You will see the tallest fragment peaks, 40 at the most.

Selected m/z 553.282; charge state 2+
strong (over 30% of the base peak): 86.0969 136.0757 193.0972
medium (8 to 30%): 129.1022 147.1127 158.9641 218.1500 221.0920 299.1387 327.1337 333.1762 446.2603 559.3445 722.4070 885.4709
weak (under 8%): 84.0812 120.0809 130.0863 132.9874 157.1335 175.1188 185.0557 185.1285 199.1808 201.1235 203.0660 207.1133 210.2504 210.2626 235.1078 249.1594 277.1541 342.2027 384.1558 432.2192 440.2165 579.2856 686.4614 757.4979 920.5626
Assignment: GYYYLIDAK, 99%
Elemental formula: C54H76N10O15
Backbone bonds with an ion: 7 of 8
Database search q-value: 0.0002
Protein match: PepSY domain-containing protein (NVIE_013650, A0A060HG50)
Species: Nitrososphaera viennensis
Annotation: 84.08 [imm K-NH3] | 86.10 [imm L/I] | 129.10 [y1-H2O] | 130.09 [y1-NH3] | 136.08 [imm Y] | 147.11 [y1] | 193.10 [a2] | 201.12 [y2-NH3] | 218.15 [y2] | 221.09 [b2] | 249.16 [internal YL-CO] | 277.15 [internal YL] | 299.14 [internal YY-CO] | 327.13 [internal YY] | 333.18 [y3] | 342.20 [internal LID] | 384.16 [b3] | 440.22 [internal YYL] | 446.26 [y4] | 559.34 [y5] | 722.41 [y6] | 885.47 [y7]

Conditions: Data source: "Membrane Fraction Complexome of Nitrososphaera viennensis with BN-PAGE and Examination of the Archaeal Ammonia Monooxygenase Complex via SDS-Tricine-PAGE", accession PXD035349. Taxon: Nitrososphaera viennensis EN76. Recorded for this sample: strain: EN76; material: membrane fraction; medium: freshwater medium with ammonium chloride and pyruvate; setting: continuous bioreactor culture; extract: n-dodecyl-beta-D-maltoside solubilised membrane proteins, gel bands. The protein sample was treated with trypsin for digestion. Mass spectrometer used: Q Exactive HF. The peak lists were processed by MaxQuant, which moves fragments of known charge to their 1+ m/z.